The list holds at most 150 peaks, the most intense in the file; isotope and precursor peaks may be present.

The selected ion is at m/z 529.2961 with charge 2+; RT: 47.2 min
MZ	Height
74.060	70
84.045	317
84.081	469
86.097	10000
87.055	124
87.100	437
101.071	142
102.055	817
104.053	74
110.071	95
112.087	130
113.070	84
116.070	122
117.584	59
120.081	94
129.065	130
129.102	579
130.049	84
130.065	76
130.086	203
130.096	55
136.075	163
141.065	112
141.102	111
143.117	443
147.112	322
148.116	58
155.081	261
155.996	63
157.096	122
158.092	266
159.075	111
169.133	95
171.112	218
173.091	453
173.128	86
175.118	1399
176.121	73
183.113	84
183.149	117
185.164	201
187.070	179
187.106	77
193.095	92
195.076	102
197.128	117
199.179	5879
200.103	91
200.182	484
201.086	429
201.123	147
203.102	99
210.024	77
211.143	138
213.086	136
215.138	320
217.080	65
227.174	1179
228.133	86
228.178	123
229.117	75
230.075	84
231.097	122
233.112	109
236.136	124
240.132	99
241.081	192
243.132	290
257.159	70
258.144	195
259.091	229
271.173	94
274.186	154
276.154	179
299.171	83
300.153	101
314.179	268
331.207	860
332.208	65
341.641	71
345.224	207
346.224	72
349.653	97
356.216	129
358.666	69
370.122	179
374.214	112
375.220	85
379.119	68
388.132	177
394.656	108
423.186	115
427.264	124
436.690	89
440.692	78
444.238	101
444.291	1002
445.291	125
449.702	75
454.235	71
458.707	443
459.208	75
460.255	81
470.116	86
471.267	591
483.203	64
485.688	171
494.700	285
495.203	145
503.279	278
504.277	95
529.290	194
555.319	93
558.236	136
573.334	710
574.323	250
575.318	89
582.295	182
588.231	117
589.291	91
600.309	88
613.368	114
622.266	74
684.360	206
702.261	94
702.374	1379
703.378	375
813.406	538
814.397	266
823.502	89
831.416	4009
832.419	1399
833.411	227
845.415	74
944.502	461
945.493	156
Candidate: LIEEELGVR
Assignment confidence: very high
Close rivals: n/a
PTMs: none; Elemental formula: C46H80N12O16; Intensity explained: 74%; Bond coverage: 8 of 8; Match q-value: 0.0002; Species: Nitrospira moscoviensis; Observed mass: 1056.578 Da
Labelled peaks: immonium E-H2O 84.045, immonium L/I 86.097, immonium L/I iso1 87.100, immonium E 102.055, immonium R-NH3 112.087, int GV-CO 129.102, int LG-CO 143.117, int GV 157.096, y1-NH3 158.092, int LG 171.112, y1 175.118, y1 iso1 176.121, a2 199.179, a2 iso1 200.182, int IE-CO 215.138, b2 227.174, b2 iso1 228.178, int EE-CO 231.097, int EE-H2O 241.081, int IE 243.132, y2-NH3 257.159, int EE 259.091, y2 274.186, int ELG 300.153, y3-NH3 314.179, y3 331.207, y3 iso1 332.208, b3 356.216, int EEE-H2O 370.122, int EEE 388.132, y4-NH3 427.264, y4 444.291, y4 iso1 445.291, y5-H2O 555.319, y5 573.334, y6-H2O 684.360, y6 702.374, y6 iso1 703.378, y7-H2O 813.406, y7-NH3 814.397, y7 831.416, y7 iso1 832.419, y8 944.502

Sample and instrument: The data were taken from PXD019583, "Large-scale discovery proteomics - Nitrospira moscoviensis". Sampled organism(s): Nitrospira moscoviensis. Sample conditions: run type: fraction series; strain: M-1; genome: NZ_CP011801.1; material: cells; medium: NOB mineral salts medium with nitrite; setting: membrane bioreactor, steady state; extract: soluble protein fraction, high pH reversed-phase fractionated; fraction: high pH fraction 2. Peptides were generated by digestion with trypsin. The peptides were measured on Q Exactive.